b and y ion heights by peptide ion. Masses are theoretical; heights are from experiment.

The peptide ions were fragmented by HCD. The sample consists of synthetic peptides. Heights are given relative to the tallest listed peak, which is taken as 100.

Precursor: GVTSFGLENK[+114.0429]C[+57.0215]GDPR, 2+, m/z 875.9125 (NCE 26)
157.0972	3	b(2)
175.1190	3	y(1)
258.1448	5	b(3)
272.1717	100	y(2)
345.1768	2	b(4)
387.1987	2	y(3)
444.2201	5	y(4)
492.2453	3	b(5)
549.2667	3	b(6)
604.2508	11	y(5)
630.2935	4	y(10)^2+
662.3508	3	b(7)
703.8277	12	y(11)^2+
747.3437	12	y(12)^2+
797.8676	27	y(13)^2+
846.3887	8	y(6)
847.4017	7	y(14)^2+
905.4363	3	b(9)
960.4316	17	y(7)
1089.4741	22	y(8)
1147.5742	5	b(10)
1202.5582	9	y(9)
1259.5797	36	y(10)
1307.6049	5	b(11)
1406.6481	8	y(11)
1479.6533	30	b(13)
1493.6802	4	y(12)

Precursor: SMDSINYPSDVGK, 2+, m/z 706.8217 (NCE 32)
147.1128	3	y(1)
204.1343	20	y(2)
219.0798	31	b(2)
303.2027	17	y(3)
334.1067	23	b(3)
418.2296	7	y(4)
421.1388	16	b(4)
505.2617	7	y(5)
602.3144	100	y(6)
765.3777	30	y(7)
811.3291	3	b(7)
879.4207	40	y(8)
992.5048	8	y(9)
1079.5367	11	y(10)
1194.5637	16	y(11)

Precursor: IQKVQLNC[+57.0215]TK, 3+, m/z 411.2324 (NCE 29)
147.1128	76	y(1)
242.1499	19	b(2)
248.1605	29	y(2)
408.1911	52	y(3)
495.7737	79	y(8)^2+
522.2341	86	y(4)
559.8030	45	y(9)^2+
635.3181	90	y(5)
763.3767	74	y(6)
862.4451	100	y(7)

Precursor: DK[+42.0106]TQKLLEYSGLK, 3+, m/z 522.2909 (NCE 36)
147.1128	39	y(1)
260.1969	13	y(2)
286.1397	58	b(2)
317.2183	31	y(3)
322.1741	5	b(5)^2+
378.7162	2	b(6)^2+
387.1874	28	b(3)
404.2504	55	y(4)
515.2460	13	b(4)
525.8134	14	y(9)^2+
567.3137	78	y(5)
640.3665	15	y(11)^2+
643.3409	15	b(5)
696.3563	100	y(6)
725.4192	2	y(12)^2+
756.4250	43	b(6)
809.4404	91	y(7)
869.5091	5	b(7)
922.5244	58	y(8)
998.5517	5	b(8)
1050.6194	35	y(9)

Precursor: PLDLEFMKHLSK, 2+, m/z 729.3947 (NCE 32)
147.1128	11	y(1)
211.1441	29	b(2)
234.1448	34	y(2)
326.1711	100	b(3)
347.2289	15	y(3)
439.2551	15	b(4)
484.2878	36	y(4)
510.2708	6	y(8)^2+
556.2839	3	b(9)^2+
566.8128	5	y(9)^2+
568.2977	17	b(5)
612.3828	17	y(5)
612.8259	6	b(10)^2+
624.3263	13	y(10)^2+
656.3419	6	b(11)^2+
680.8683	14	y(11)^2+
715.3661	8	b(6)
743.4233	16	y(6)
846.4066	3	b(7)
890.4917	31	y(7)
974.5016	4	b(8)
1019.5342	26	y(8)
1111.5604	2	b(9)
1132.6183	17	y(9)
1224.6445	8	b(10)
1247.6453	36	y(10)
1311.6765	2	b(11)
1360.7294	8	y(11)

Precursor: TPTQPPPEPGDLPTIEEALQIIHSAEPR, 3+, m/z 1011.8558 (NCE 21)
428.2140	63	b(4)
1255.1503	25	y(23)^2+
1303.6766	100	y(24)^2+

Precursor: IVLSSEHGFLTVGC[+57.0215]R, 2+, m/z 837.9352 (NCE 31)
175.1190	12	y(1)
213.1598	79	b(2)
326.2438	15	b(3)
335.1496	3	y(2)
392.1711	26	y(3)
413.2758	3	b(4)
455.2342	2	y(8)^2+
491.2395	17	y(4)
523.7637	44	y(9)^2+
588.2849	4	y(10)^2+
592.2872	29	y(5)
629.3505	3	b(6)
631.8010	17	y(11)^2+
675.3170	47	y(12)^2+
705.3712	25	y(6)
731.8590	81	y(13)^2+
766.4094	14	b(7)
781.3932	24	y(14)^2+
823.4308	7	b(8)
852.4396	24	y(7)
909.4611	100	y(8)
970.4993	10	b(9)
1046.5200	60	y(9)
1083.5834	9	b(10)
1175.5626	22	y(10)
1184.6310	3	b(11)
1262.5946	30	y(11)
1283.6995	2	b(12)
1349.6267	45	y(12)
1462.7107	29	y(13)
1500.7516	2	b(14)

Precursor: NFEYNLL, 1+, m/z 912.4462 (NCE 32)
245.1860	10	y(2)
262.1186	100	b(2)
391.1612	100	b(3)
554.2245	14	b(4)
668.2675	8	b(5)
781.3515	14	b(6)